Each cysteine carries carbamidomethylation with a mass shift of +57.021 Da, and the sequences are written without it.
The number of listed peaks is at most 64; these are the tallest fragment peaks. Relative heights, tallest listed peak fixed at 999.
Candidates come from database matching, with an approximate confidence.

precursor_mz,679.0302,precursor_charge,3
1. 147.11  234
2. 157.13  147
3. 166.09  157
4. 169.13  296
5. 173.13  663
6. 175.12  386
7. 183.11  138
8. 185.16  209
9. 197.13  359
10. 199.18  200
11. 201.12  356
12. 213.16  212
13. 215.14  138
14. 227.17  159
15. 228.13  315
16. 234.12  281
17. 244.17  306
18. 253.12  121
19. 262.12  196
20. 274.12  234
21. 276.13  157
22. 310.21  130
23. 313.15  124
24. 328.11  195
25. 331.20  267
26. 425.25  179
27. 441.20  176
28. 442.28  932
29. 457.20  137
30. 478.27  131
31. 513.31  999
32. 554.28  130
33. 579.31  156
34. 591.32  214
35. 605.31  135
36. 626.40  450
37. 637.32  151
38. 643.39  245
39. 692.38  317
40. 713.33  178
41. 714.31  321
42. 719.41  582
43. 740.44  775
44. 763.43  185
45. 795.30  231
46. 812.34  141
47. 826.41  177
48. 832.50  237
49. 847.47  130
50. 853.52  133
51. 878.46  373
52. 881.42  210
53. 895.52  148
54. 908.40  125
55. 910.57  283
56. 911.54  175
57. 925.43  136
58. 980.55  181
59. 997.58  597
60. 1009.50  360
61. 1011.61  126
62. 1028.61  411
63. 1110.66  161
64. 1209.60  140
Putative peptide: NFNSMFAIISGLNLAPVAR
Conf.: firm, 99%
Formula: C92H147N25O25S
Theoretical neutral mass: 2034.0721 Da
Precursor error: -1.6 ppm
Explained intensity: 35%
Cleavages seen: 10 of 18
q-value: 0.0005
Order not shown by the fragments: N1-F2, N3-A7, S10-G11, P16-A18
What each peak is:
y1+ 175.12
a2+ 234.12
b2+ 262.12
y4-NH3+ 425.25
y4+ 442.28
y5+ 513.31
y6+ 626.40
y7+ 740.44
b7-NH3+ 795.30
b7+ 812.34
y8+ 853.52
b8-NH3+ 908.40
b8+ 925.43
y10-NH3+ 980.55
y10+ 997.58
y11+ 1110.66

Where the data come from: Material from Mus musculus was analysed. The proteins had been digested by trypsin. Spectra were recorded on Q Exactive Plus using HCD fragmentation.